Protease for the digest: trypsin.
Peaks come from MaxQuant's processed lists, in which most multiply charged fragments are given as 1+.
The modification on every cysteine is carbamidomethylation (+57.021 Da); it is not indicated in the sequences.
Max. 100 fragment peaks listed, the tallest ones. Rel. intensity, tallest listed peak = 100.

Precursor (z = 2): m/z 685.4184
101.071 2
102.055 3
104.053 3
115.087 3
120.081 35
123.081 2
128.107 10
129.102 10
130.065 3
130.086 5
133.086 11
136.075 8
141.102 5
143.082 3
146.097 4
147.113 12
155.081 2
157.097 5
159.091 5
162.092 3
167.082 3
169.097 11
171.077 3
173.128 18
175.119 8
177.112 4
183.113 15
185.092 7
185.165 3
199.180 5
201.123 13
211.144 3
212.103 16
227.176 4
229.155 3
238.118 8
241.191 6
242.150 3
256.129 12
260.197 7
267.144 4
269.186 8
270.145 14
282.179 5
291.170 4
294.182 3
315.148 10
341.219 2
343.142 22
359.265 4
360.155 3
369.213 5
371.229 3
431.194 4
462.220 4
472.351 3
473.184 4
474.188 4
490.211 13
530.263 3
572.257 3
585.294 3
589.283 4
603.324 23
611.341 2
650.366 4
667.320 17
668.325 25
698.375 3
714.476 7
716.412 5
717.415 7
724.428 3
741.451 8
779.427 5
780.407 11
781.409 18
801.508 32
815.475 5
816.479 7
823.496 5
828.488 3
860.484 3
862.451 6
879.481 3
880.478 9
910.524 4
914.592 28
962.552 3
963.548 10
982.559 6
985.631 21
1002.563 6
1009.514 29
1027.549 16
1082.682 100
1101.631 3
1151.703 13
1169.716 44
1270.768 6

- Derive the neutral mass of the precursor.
  The calculation (m/z − 1.00728) × 2 returns 1368.822 Da.

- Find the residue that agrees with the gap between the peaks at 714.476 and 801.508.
  The gap equals 87.032 and corresponds to serine (S), which has a residue mass of 87.032.

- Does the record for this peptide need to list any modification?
  No modification to report.

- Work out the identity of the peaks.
  * 147.113 = y1
* 260.197 = y2
* 359.265 = y3
* 472.351 = y4
* 714.476 = y6
* 801.508 = y7
* 914.592 = y8
* 985.631 = y9
* 1082.682 = y10
* 1169.716 = y11
* 1270.768 = y12
* 201.123 = b2
* 129.102 = y1-H2O
* 130.086 = y1-NH3
* 1151.703 = y11-H2O
* 183.113 = b2-H2O
* 270.145 = b3-H2O
* 880.478 = b9-H2O
* 173.128 = a2
* 238.118 = internal-SPA-H2O
* 256.129 = internal-SPA
* 282.179 = internal-PAL
* 369.213 = internal-SPAL
* 611.341 = internal-PALSEL
* 102.055 = immonium E

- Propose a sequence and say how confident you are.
  VTSPALSELLVLK (0.99)

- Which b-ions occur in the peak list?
  b2.